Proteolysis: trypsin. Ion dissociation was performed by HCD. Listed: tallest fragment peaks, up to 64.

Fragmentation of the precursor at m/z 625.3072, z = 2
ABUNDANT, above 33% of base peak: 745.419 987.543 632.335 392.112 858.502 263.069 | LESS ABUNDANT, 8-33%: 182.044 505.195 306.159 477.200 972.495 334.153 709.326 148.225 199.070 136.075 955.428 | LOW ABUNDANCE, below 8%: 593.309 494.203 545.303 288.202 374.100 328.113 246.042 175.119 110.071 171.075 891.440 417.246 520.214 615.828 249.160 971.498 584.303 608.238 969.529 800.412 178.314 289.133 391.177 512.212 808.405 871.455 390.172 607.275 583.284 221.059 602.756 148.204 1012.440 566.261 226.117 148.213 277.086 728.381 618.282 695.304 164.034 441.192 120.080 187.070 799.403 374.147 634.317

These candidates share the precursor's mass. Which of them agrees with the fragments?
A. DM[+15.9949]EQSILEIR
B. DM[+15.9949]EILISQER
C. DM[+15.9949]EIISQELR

Candidate C. Matched b and y ions stand at 7 for A, 9 for B and 12 for C.

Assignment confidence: confident
Marked peaks: 745.419 [y6]; 987.543 [y8]; 632.335 [y5]; 392.112 [b3]; 858.502 [y7]; 263.069 [b2]; 505.195 [b4]; 477.200 [a4]; 199.070 [b2-CH4SO]; 593.309 [precursor-CH4SO²⁺]; 545.303 [y4]; 288.202 [y2]; 374.100 [b3-H2O]; 328.113 [b3-CH4SO]; 175.119 [y1]; 417.246 [y3]; 969.529 [y8-H2O]; 277.086 [int M[+15.9949]E]; 618.282 [b5]